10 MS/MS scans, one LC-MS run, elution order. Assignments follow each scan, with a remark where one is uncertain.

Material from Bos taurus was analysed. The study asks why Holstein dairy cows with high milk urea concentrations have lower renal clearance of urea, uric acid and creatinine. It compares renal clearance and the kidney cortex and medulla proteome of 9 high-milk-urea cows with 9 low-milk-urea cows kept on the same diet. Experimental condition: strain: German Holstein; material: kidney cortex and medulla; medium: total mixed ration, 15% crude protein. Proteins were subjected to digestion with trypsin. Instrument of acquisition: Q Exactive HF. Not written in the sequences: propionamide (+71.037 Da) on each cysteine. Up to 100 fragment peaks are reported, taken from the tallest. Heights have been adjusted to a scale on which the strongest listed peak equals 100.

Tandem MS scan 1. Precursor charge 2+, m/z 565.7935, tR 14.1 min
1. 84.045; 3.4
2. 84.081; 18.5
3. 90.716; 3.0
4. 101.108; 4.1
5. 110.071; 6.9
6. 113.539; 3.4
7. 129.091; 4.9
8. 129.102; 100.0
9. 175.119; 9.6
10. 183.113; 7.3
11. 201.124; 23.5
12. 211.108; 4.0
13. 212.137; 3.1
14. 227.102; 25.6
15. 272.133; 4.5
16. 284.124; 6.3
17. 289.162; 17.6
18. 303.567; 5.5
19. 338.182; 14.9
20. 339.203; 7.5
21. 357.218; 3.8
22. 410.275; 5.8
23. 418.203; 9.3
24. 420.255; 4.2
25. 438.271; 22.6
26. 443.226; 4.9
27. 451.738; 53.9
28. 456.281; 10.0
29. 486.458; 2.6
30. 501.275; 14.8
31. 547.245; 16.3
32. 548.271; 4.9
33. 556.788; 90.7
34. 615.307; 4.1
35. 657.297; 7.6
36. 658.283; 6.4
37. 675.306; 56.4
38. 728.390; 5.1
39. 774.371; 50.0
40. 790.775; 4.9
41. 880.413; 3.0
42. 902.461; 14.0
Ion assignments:
175.119,y1
289.162,y2
418.203,y3
547.245,y4
675.306,y5
774.371,y6
902.461,y7
451.738,y7(2+)
501.275,y8(2+)
357.218,b3
456.281,b4
272.133,y2-NH3
657.297,y5-H2O
658.283,y5-NH3
443.226,y7-NH3(2+)
211.108,b2-H2O
339.203,b3-H2O
438.271,b4-H2O
201.124,a2
556.788,precursor-H2O(2+)
84.045,E-H2O immonium
84.081,K-NH3 immonium
101.108,K immonium
Call: EVKVQEENR
Chance of being right: 0.99
Bond coverage: 8 of 8 | Protein match: B-cell receptor-associated protein (BCAP31, Q5E9F1) | Cleavage: one end was not made by the enzyme

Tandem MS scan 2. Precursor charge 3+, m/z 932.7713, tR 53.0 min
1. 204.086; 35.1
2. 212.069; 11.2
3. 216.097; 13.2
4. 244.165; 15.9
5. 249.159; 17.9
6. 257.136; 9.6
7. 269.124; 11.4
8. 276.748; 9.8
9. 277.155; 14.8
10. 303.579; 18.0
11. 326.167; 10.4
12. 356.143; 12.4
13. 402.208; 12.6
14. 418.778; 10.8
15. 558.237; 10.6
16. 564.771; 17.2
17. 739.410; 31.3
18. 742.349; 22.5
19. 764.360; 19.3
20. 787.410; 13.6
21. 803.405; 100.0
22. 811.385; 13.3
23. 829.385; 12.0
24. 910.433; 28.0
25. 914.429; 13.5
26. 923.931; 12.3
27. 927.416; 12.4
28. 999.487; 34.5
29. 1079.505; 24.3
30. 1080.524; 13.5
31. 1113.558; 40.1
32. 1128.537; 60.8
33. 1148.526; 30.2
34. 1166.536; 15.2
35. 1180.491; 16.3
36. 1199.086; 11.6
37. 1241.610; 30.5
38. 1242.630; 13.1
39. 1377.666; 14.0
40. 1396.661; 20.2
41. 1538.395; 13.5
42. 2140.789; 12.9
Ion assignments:
1080.524,y10
269.124,b5(2+)
1128.537,b10
564.771,b10(2+)
829.385,b15(2+)
Call: QEHAAYISEVEAETVGTGIM[Oxidation]GRMGNK via the M+2 peak
Chance of being right: 0.15
Competing matches: QEHAAYISEVEAETVGTGIM[Oxidation]GRMGN[Deamidated]K via the M+1 peak - 0.10; QEHAAYISEVEAETVGTGIMGRM[Oxidation]GNK via the M+2 peak - 0.10

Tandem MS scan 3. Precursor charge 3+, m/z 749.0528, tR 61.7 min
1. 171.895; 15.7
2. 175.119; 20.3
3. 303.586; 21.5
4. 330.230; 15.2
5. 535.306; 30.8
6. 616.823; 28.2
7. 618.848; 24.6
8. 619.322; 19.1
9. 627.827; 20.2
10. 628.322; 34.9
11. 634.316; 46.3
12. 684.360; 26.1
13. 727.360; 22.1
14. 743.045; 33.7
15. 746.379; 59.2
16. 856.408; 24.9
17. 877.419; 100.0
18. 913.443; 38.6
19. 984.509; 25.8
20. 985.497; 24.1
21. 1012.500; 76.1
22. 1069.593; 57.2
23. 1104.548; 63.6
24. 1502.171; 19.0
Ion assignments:
175.119,y1
746.379,y6
877.419,y7
1104.548,y9
616.823,y10(2+)
727.360,b6
856.408,b7
913.443,b8
1012.500,b9
627.827,b11(2+)
684.360,b12(2+)
619.322,b11-NH3(2+)
984.509,a9
743.045,precursor-NH3(3+)
Call: NLRDEVEGVKNIMTQNVER via the M+1 peak
Chance of being right: 0.99
Bond coverage: 9 of 18 | Protein match: Vesicle-associated membrane protein 8 (VAMP8, Q3T0Y8)

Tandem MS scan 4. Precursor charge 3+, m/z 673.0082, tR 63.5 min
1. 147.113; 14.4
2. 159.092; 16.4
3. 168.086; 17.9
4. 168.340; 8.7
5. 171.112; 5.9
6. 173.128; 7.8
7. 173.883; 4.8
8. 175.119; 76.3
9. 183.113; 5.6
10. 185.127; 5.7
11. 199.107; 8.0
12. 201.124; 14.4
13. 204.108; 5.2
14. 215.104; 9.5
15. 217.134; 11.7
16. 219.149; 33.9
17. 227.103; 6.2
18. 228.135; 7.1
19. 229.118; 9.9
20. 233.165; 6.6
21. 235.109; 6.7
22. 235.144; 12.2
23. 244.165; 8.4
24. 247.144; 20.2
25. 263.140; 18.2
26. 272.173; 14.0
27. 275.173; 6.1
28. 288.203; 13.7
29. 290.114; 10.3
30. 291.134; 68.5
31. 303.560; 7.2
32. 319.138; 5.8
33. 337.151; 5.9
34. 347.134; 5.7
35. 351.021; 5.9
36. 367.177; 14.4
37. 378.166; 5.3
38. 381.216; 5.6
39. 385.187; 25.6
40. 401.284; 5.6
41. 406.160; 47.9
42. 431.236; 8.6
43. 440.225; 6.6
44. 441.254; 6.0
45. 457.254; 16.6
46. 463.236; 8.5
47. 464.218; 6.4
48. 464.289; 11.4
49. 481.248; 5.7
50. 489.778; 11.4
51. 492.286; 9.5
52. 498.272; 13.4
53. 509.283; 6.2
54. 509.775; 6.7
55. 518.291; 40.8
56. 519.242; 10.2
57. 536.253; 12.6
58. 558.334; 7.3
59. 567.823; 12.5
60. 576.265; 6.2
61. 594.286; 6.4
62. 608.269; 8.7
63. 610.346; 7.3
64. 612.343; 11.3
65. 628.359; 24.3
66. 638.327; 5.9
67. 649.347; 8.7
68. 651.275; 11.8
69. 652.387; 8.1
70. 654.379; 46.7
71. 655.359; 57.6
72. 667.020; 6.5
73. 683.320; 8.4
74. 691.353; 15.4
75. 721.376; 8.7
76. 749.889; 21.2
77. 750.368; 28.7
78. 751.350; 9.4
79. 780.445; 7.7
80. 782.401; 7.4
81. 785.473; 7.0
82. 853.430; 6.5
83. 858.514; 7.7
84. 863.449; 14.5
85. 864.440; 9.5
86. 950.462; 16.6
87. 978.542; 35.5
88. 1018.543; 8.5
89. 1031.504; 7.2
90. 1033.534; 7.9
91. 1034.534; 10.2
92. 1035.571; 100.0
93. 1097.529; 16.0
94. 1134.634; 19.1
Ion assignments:
175.119,y1
288.203,y2
401.284,y3
652.387,y5
780.445,y6
441.254,y7(2+)
978.542,y8
489.778,y8(2+)
1035.571,y9
518.291,y9(2+)
1134.634,y10
567.823,y10(2+)
649.347,y11(2+)
721.376,y13(2+)
749.889,y14(2+)
291.134,b2
406.160,b3
519.242,b4
576.265,b5
1018.543,y9-NH3
509.283,y9-H2O(2+)
509.775,y9-NH3(2+)
263.140,a2
378.166,a3
171.112,internal LG
199.107,internal PT
201.124,internal DL-CO
215.104,internal VD
228.135,internal LGG
229.118,internal DL
691.353,internal PTQNHI
Call: [Formyl]-YVDLGGSYVGPTQNHILR
Chance of being right: 0.85
Bond coverage: 14 of 17 | Protein match: Amine oxidase [flavin-containing] B (MAOB, P56560)

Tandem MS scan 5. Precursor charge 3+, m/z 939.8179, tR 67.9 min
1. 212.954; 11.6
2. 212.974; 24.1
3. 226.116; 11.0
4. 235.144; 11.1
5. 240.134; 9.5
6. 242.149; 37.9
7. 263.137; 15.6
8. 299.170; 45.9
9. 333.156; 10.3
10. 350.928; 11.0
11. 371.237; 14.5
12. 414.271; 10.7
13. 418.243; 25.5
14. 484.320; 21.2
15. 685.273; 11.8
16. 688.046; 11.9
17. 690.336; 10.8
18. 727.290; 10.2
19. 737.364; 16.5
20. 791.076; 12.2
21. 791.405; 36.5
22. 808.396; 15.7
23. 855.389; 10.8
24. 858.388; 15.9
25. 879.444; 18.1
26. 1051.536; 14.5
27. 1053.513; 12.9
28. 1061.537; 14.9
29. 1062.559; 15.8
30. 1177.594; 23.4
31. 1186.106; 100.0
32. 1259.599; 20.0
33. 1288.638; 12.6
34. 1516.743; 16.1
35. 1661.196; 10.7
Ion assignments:
371.237,y3
484.320,y4
1062.559,y9
1177.594,y10
1186.106,y21(2+)
242.149,b2
299.170,b3
1288.638,y11-NH3
333.156,internal QGF
Call: IQGFPPTSDENIIVKDTTFNDIPVR via the M+1 peak
Chance of being right: 0.85
Bond coverage: 7 of 24 | Protein match: Arylacetamide deacetylase (AADAC, Q0P5B7)

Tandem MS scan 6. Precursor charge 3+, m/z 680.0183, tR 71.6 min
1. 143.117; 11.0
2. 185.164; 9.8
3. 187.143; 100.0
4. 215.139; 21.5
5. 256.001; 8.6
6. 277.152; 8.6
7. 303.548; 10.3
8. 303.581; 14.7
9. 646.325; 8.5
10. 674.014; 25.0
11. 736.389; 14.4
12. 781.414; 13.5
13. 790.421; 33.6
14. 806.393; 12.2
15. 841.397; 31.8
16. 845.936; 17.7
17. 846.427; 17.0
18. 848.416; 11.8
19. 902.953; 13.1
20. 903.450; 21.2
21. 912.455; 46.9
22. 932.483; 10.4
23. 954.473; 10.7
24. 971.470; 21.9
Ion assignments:
841.397,y8
954.473,y9
790.421,y14(2+)
912.455,y16(2+)
215.139,b2
971.470,b8
845.936,b15(2+)
902.953,b16(2+)
781.414,y14-H2O(2+)
903.450,y16-H2O(2+)
187.143,a2
674.014,precursor-H2O(3+)
Call: TIEDLRDQILGATIENSK plus a sodium ion in place of a proton (+21.982 Da), site not determined
Chance of being right: 0.40

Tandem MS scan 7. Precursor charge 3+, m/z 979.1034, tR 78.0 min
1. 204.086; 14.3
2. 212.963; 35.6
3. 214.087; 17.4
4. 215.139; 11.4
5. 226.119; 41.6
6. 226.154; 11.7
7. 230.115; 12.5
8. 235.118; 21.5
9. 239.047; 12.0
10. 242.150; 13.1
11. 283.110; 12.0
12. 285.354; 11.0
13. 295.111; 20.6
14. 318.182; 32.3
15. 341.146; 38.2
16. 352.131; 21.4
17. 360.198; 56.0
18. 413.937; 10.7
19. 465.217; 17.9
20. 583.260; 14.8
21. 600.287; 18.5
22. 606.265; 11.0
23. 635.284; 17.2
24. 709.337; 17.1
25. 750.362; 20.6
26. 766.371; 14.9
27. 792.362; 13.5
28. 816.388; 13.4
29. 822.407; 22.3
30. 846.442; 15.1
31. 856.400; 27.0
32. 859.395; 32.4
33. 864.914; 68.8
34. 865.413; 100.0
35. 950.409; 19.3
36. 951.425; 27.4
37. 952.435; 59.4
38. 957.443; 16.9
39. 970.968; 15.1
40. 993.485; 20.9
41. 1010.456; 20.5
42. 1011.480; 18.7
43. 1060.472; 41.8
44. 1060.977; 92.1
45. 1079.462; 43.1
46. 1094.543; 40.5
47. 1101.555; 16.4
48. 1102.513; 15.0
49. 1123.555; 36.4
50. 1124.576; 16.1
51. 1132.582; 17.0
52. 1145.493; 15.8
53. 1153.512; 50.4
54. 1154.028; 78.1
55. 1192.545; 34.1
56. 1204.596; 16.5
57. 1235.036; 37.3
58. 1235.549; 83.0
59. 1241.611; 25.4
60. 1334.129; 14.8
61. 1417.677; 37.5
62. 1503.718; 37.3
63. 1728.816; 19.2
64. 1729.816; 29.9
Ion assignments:
360.198,y3
606.265,y5
950.409,y8
1079.462,y9
1192.545,y10
1417.677,y12
709.337,y12(2+)
766.371,y13(2+)
859.395,y15(2+)
952.435,y16(2+)
1060.472,y18(2+)
1153.512,y19(2+)
1235.036,y20(2+)
318.182,b3
465.217,b4
341.146,internal ENP
352.131,internal GFM[Oxidation]
1060.977,y18(2+) M+1
1235.549,y20(2+) M+1
Call: LGFM[Oxidation]YWTDWGENPKIESAWMDGQR via the M+2 peak
Chance of being right: 0.99
Bond coverage: 13 of 23 | Protein match: Low-density lipoprotein receptor-related protein 2 (LRP2, F1N6H1)

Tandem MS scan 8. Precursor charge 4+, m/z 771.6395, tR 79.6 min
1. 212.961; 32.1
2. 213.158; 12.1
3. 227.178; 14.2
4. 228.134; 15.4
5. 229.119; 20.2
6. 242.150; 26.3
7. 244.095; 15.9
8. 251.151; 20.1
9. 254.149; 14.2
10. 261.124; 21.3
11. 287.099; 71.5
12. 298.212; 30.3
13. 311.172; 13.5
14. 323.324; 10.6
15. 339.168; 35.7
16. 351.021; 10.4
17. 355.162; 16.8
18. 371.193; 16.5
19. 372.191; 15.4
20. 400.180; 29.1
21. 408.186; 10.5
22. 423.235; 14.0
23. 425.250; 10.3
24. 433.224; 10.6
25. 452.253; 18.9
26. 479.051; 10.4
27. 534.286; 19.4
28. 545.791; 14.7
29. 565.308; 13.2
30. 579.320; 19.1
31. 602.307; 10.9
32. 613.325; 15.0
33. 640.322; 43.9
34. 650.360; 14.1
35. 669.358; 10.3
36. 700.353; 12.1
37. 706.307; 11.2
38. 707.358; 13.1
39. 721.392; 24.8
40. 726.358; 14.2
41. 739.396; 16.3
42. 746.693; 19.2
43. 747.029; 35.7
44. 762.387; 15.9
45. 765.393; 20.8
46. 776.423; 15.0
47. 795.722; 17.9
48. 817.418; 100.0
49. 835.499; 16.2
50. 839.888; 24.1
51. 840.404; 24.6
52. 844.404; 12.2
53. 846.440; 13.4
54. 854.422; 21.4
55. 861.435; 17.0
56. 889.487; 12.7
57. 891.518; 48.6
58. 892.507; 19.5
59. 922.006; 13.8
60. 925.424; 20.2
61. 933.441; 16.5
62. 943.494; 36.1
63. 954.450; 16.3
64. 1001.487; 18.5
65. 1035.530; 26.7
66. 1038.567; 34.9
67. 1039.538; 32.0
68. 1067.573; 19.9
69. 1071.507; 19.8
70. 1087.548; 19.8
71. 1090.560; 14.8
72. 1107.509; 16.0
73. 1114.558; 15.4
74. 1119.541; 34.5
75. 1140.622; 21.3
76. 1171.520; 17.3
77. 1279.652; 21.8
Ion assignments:
817.418,y7
1067.573,y9
534.286,y9(2+)
1279.652,y11
640.322,y11(2+)
839.888,y14(2+)
1119.541,y19(2+)
746.693,y19(3+)
795.722,y20(3+)
287.099,b3
400.180,b4
1087.548,b10-NH3
762.387,b14-NH3(2+)
372.191,a4
298.212,internal ILA
747.029,y19(3+) M+1
Call: NGDILALFPYLSVHM[Oxidation]DPDIHPEPTAFR via the M+2 peak
Chance of being right: 0.85
Bond coverage: 8 of 26 | Protein match: Cytochrome P450 family 8 subfamily B member 1 (A0AAA9S6M8)

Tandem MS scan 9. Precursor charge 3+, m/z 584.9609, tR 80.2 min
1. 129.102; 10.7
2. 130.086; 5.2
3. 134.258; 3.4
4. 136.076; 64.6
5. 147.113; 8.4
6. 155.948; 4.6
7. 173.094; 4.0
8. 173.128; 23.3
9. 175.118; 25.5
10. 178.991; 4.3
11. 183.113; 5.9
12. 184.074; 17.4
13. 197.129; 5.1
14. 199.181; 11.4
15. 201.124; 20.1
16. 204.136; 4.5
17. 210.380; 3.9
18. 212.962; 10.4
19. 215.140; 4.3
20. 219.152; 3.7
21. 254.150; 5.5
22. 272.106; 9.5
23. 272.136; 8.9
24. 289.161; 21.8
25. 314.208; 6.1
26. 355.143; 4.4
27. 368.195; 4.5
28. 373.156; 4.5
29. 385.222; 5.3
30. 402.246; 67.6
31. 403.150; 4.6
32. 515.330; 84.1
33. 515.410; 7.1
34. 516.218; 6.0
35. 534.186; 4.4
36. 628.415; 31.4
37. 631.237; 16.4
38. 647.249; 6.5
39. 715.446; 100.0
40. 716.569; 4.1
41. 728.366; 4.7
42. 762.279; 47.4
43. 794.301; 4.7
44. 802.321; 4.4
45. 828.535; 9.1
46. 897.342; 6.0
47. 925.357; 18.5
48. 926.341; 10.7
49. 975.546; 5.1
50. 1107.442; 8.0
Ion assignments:
175.118,y1
289.161,y2
402.246,y3
515.330,y4
628.415,y5
715.446,y6
828.535,y7
403.150,b3
647.249,b5
762.279,b6
925.357,b7
272.136,y2-NH3
385.222,y3-NH3
1107.442,b9-H2O
173.128,internal LS-CO
183.113,internal LS-H2O
201.124,internal LS
272.106,internal PC
314.208,internal LSL
355.143,internal PCT-H2O
373.156,internal PCT
534.186,internal CTE[Methyl]D
631.237,internal PCTE[Methyl]D
794.301,internal PCTE[Methyl]DY
136.076,Y immonium
Call: MPCTE[Methyl]DYLSLILNR
Chance of being right: 0.85
Bond coverage: 10 of 13 | Protein match: Albumin (ALB, P02769)

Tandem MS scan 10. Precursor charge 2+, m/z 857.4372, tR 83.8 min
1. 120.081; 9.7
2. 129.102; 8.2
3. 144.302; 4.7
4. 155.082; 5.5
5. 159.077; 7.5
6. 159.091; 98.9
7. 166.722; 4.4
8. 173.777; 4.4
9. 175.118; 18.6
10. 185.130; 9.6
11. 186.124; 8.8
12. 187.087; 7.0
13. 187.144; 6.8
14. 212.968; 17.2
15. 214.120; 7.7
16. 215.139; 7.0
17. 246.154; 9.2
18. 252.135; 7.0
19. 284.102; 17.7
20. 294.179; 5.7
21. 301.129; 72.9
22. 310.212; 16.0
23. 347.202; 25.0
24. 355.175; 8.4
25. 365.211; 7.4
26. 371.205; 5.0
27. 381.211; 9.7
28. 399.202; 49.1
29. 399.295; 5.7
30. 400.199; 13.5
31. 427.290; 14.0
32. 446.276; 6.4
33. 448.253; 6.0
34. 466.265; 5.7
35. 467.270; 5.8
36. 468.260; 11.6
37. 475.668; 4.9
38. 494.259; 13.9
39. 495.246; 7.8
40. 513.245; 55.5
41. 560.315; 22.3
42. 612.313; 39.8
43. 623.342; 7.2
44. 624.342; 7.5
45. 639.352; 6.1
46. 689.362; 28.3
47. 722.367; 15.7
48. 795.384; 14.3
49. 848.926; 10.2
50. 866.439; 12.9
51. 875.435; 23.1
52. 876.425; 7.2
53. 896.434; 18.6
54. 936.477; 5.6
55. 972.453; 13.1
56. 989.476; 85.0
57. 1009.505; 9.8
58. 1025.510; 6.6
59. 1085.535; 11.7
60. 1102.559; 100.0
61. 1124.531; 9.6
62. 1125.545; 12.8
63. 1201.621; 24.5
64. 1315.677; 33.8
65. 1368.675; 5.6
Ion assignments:
175.118,y1
246.154,y2
347.202,y3
446.276,y4
560.315,y5
689.362,y6
875.435,y7
989.476,y8
495.246,y8(2+)
1102.559,y9
1201.621,y10
1315.677,y11
399.202,b3
513.245,b4
612.313,b5
1025.510,b8
972.453,y8-NH3
1085.535,y9-NH3
185.130,a2
371.205,a3
848.926,precursor-NH3(2+)
186.124,internal NV-CO
214.120,internal NV
301.129,internal WN
400.199,internal WNV
159.091,W immonium
Call: [Formyl]-AIWNVINWENVTAR
Chance of being right: 0.90
Bond coverage: 11 of 13 | Protein match: Superoxide dismutase [Mn], mitochondrial (SOD2, P41976)